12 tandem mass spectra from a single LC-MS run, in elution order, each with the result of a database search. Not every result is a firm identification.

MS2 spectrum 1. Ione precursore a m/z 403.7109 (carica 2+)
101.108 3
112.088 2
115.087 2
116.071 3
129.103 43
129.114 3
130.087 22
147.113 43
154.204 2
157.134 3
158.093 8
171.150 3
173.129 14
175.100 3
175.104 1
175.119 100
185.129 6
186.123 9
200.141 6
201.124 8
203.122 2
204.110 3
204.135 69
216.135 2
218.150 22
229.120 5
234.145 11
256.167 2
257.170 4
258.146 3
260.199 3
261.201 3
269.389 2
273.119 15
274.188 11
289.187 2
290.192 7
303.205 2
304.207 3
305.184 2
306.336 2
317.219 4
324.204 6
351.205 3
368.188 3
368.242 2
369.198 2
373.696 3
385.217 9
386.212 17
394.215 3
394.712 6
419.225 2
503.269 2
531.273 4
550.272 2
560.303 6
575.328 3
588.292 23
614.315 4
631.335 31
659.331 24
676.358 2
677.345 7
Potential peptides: not identified
Measured neutral mass: 805.407 Da

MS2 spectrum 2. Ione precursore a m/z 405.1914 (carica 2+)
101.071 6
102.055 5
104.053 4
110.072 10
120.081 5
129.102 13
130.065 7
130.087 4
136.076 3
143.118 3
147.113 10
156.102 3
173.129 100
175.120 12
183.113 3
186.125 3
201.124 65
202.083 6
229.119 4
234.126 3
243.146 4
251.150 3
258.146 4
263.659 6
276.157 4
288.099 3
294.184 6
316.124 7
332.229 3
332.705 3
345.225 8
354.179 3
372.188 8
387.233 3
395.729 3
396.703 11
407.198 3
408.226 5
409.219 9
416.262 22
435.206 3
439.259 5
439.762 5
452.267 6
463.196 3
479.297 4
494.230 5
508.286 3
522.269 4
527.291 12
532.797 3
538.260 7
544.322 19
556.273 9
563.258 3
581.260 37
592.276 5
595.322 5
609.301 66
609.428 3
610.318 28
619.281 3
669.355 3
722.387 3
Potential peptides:
#1 DISSMEK 0.90
Molecular formula: C32H56N8O14S
Intensity explained: 26%
Bond coverage: 5 of 6
Measured neutral mass: 808.368 Da
Order taken from the database: D1-I2
Identified fragments: a2 (201.124), y5 (581.260), y1-H2O (129.102), y1 (147.113), imm(E) (102.055), y4 (494.230), imm(M) (104.053), y2-H2O (258.146), y1-NH3 (130.087), y2 (276.157), b2 (229.119), y5-H2O (563.258), y3 (407.198)
Another precursor seems to contribute: NKEPSIQAAVR (3+), giving y1 (175.120), b2 (243.146), y3 (345.225), b3 (372.188), y4 (416.262), y5 (544.322), b5 (556.273), b6 (669.355)

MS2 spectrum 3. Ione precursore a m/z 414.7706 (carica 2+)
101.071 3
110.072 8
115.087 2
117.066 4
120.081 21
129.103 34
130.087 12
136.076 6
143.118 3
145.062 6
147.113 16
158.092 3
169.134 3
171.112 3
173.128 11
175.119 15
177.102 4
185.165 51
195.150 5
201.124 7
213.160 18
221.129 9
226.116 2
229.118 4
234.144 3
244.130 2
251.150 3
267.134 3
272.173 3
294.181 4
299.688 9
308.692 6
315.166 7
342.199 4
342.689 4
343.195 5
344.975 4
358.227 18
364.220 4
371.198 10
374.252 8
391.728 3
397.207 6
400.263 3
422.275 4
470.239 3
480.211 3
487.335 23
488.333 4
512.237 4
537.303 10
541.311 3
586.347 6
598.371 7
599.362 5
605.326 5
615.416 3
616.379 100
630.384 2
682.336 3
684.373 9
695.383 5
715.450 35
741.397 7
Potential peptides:
#1 LVEALRK 0.30
Measured neutral mass: 827.527 Da
Identified fragments: y5 (616.379), a2 (185.165), y6 (715.450), y1-H2O (129.103), y4 (487.335), b2 (213.160), y6++ (358.227), y1 (147.113), y1-NH3 (130.087), y5-H2O++ (299.688), y5-H2O (598.371), internal VE-CO (201.124), y5++ (308.692), b2-H2O (195.150), internal VE (229.118), b3 (342.199)

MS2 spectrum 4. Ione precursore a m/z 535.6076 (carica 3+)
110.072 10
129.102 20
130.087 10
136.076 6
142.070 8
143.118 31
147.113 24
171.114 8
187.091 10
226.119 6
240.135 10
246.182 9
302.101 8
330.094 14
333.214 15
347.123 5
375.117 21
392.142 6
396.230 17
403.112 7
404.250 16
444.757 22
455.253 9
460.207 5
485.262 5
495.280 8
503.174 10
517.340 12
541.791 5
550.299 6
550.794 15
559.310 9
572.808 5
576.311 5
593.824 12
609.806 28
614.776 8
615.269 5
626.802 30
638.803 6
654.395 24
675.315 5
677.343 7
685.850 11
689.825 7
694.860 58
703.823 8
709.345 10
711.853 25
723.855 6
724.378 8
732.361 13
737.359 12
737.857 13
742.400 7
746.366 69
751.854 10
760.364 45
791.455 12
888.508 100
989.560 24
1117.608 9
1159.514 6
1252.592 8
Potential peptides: no peptide assigned
Measured neutral mass: 1603.801 Da

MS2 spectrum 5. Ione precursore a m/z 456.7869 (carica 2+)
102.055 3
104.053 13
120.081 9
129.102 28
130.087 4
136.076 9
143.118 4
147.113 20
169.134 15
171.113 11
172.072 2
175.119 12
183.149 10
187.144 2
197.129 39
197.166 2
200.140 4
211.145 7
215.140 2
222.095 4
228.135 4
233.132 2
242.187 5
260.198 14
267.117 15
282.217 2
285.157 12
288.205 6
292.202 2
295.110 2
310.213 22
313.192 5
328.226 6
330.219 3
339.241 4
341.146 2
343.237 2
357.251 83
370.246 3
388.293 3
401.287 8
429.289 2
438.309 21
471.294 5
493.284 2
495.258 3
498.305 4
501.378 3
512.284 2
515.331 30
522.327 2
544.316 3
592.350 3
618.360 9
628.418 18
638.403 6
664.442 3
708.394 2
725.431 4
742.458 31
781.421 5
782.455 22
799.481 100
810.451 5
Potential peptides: none found
Measured neutral mass: 911.559 Da

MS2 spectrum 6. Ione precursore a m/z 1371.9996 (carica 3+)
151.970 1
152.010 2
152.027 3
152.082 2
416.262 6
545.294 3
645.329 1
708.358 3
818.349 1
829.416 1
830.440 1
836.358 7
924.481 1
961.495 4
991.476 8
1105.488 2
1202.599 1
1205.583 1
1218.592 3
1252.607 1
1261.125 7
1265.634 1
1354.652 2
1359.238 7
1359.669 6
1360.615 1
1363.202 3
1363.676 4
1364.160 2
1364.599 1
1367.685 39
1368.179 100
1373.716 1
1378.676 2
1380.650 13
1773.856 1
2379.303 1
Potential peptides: no peptide assigned
Measured neutral mass: 4112.977 Da

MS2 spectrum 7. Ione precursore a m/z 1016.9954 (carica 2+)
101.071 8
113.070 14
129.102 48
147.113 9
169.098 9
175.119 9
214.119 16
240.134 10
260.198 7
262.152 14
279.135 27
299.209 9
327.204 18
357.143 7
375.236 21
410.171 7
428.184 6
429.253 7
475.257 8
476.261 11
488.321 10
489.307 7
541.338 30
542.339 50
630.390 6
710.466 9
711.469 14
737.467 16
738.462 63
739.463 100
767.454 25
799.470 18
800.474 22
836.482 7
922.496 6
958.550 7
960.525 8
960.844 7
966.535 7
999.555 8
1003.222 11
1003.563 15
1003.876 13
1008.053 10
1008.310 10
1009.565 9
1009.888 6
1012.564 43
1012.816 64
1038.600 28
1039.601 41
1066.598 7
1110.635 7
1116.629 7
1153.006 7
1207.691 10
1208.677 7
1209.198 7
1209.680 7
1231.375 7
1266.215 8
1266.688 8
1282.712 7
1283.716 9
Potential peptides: none found
Measured neutral mass: 2031.976 Da

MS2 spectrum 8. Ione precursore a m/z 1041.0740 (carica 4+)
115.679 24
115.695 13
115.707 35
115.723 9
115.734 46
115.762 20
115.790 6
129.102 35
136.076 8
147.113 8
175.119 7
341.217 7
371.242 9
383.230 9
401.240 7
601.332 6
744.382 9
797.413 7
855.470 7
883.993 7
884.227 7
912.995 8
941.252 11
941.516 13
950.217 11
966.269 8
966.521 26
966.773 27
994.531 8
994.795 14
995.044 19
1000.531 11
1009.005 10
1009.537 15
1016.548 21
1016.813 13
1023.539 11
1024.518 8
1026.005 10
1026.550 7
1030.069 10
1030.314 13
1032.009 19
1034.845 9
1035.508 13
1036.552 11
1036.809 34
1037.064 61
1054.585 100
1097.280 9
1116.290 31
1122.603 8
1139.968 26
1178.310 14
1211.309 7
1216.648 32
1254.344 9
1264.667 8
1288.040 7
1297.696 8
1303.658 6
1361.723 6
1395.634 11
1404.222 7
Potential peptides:
#1 VSITLDDAGKPTDVKLHITALRGFEQFVVGRPAEEVPR 0.90
Molecular formula: C186H302N52O56
Intensity explained: 48%
Bond coverage: 12 of 37
Measured neutral mass: 4160.267 Da
Order taken from the database: V1-I3, P11-D13, V14-R31, P32-A33, V36-P37
Identified fragments: y28+++ (1054.585), parent-NH3++++ 13C (1037.064), parent-NH3++++ (1036.809), y33+++ (1216.648), y30+++ (1116.290), y35++++ 13C2 (966.773), y35++++ 13C (966.521), y31+++ (1139.968), b33+++ (1178.310), y25+++ (950.217), b10 (1000.531), parent-H2O++++ (1036.552), b20-NH3++ (1030.069), b7 (744.382), b4-H2O (383.230), y29+++ (1097.280), y34+++ (1254.344), y3 (371.242), b19-NH3++ (994.531), y35++++ (966.269), y1 (175.119), b4 (401.240), y7 (797.413), y35+++ (1288.040)

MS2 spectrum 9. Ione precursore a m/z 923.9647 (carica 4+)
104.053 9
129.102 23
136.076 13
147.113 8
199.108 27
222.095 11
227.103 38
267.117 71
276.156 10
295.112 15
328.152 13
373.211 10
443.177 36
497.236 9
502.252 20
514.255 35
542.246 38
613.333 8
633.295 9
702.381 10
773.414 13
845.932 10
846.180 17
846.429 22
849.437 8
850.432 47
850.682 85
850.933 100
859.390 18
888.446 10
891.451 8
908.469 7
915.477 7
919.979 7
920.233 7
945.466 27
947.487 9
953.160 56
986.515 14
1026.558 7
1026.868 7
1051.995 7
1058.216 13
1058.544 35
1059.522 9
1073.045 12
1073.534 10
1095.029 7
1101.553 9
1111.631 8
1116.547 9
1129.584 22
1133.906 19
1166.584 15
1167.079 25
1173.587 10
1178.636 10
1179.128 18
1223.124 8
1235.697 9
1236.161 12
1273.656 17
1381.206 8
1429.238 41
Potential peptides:
#1 MYPETDVPTITITEEKLEFVRNNLPEMPEEK 0.45
#2 MYPETDVPTITITEEKIEFVRNNLPEMPEEK 0.45
The I/L forms fit the peaks equally well.
Measured neutral mass: 3691.830 Da
Identified fragments, taking the likeliest candidate: y29++++ 13C2 (850.933), y29++++ 13C (850.682), a2 (267.117), y24+++ (953.160), y29++++ (850.432), y24++ (1429.238), internal PETDV (542.246), internal PETD (443.177), y27+++ 13C (1058.544), y19++ 13C (1167.079), y1-H2O (129.102), y4 (502.252), y7 (859.390), y21++ (1273.656), y19++ (1166.584), b2 (295.112), imm(Y) (136.076), internal PET (328.152), y27+++ (1058.216), y2 (276.156), imm(M) (104.053), y5 (633.295), y21+++ (849.437), y1 (147.113), y20++ (1223.124)

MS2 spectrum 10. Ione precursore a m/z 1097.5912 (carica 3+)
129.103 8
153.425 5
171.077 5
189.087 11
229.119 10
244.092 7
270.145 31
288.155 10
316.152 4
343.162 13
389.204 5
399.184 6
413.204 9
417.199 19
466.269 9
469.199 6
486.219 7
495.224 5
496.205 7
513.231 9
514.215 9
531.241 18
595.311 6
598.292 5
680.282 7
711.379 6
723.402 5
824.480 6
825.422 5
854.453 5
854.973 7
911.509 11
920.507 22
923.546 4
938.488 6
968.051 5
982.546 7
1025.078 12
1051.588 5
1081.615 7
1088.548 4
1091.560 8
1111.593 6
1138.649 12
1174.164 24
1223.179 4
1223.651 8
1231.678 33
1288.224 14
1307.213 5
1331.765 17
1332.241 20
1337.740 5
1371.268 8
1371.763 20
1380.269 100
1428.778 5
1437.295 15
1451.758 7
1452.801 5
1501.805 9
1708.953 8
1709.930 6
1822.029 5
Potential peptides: no peptide assigned
Measured neutral mass: 3289.752 Da

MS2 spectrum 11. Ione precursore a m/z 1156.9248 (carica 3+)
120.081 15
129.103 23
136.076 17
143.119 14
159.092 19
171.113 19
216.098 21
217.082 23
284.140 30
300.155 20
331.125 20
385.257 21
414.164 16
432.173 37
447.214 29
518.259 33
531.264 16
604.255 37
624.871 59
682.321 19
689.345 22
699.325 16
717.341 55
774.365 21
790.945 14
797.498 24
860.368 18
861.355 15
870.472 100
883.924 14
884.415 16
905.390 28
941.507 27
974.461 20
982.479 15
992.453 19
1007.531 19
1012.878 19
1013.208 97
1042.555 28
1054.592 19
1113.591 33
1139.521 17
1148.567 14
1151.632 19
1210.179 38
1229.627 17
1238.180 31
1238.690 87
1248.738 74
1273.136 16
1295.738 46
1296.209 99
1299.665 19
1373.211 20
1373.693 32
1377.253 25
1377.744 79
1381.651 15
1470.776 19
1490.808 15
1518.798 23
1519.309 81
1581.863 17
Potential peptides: none found
Measured neutral mass: 3467.753 Da

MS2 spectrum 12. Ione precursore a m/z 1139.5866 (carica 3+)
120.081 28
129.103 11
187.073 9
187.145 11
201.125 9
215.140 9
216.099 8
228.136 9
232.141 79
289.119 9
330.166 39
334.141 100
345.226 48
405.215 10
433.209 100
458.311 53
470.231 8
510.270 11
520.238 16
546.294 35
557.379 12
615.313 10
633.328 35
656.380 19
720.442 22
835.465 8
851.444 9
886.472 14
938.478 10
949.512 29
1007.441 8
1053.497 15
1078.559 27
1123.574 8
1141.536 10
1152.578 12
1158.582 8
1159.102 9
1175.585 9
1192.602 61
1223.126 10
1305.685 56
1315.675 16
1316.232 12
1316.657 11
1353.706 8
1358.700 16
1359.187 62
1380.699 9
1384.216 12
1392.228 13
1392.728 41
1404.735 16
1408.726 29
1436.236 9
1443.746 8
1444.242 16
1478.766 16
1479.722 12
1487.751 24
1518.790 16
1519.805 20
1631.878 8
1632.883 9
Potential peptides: not identified
Measured neutral mass: 3415.738 Da
Several fragments fit a peptide of similar m/z: DAFVISPGVGAQGGNLSDVLNVLNENDYVIIGR (3+), giving b2 (187.073), y2 (232.141), b3 (334.141), y3 (345.226), b4 (433.209), y4 (458.311), b5 (546.294), y5 (557.379), b6 (633.328), y6 (720.442), y7 (835.465), b9 (886.472), y8 (949.512), y9 (1078.559), y10 (1192.602), y11 (1305.685), y13 (1518.790), y14 (1631.878)

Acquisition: The study's record names Nitratidesulfovibrio vulgaris str. Hildenborough and Methanococcus maripaludis S2. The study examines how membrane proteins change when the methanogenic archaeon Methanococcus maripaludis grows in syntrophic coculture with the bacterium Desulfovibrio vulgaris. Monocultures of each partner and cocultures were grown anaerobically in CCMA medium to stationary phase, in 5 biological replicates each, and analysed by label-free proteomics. Digestion was done with trypsin. Fragment spectra were generated by HCD and measured on Orbitrap Exploris 480.